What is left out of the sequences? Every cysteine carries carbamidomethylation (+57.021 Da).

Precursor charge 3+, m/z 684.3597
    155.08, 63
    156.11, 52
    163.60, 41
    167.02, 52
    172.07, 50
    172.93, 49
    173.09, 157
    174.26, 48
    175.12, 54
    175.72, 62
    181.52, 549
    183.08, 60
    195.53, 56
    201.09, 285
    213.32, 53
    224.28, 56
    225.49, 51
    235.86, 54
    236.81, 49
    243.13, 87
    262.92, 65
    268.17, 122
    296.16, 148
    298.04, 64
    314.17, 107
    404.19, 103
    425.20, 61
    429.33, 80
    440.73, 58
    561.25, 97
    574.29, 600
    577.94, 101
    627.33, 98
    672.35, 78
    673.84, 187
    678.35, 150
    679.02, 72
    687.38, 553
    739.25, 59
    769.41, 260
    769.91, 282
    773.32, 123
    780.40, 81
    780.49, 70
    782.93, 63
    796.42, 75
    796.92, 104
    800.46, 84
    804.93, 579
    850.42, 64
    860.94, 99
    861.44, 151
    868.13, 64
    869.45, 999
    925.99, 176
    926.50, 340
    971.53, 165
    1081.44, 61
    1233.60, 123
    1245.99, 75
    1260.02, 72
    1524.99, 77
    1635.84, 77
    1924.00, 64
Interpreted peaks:
155.08  internal-GP
173.09  a2
175.12  y1
183.08  b2-H2O
201.09  b2
243.13  internal-IE
296.16  b3-H2O
314.17  b3
404.19  y3
425.20  b4-H2O
574.29  y5
627.33  y12²⁺
673.84  b13-H2O²⁺
678.35  precursor-H2O³⁺
687.38  y6
769.41  y14²⁺
769.91  y14²⁺ M+1
780.40  b7-H2O
796.42  y15-NH3²⁺
796.92  y15-NH3²⁺ M+1
800.46  y7
804.93  y15²⁺
860.94  y16-NH3²⁺
861.44  y16-NH3²⁺ M+1
869.45  y16²⁺
925.99  y17²⁺
926.50  y17²⁺ M+1
971.53  y9
1233.60  b12-H2O
Proposed sequence: EAIEAQRGPQGNILGLNDR
Estimated confidence: secure, 99%
Chemical formula: C85H143N29O30 | Precursor mass error: +0.8 ppm | Share of listed intensity explained: 69% | Cleavages seen: 11 of 18 | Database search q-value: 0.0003 | Source protein: mitogen-activated protein kinase kinase kinase (CHLRE_17g728700v5, A0A2K3CQT2) | Residues: 485-503 | Protein's organism: Chlamydomonas reinhardtii | Precursor neutral mass: 2050.057 Da | Residues whose order the peaks leave open: E1-A2, Q6-R7, G8-Q10, G11-N12, G15-L16, N17-D18

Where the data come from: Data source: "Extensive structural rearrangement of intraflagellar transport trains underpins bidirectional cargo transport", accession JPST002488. organism=Chlamydomonas reinhardtii. Conditions of this sample: strain: CC-4422 (dhc1b-3, mt+); genotype: dhc1b-3 temperature-sensitive dynein-2 heavy chain mutant; material: cilia; treatment: 34 °C for 10 hours, in situ DSSO cross-linking; medium: Tris-acetate-phosphate (TAP); extract: DSSO cross-linked peptides, size exclusion chromatography fraction; fraction: SEC C4. Digested with trypsin. Spectrometer: Orbitrap Eclipse.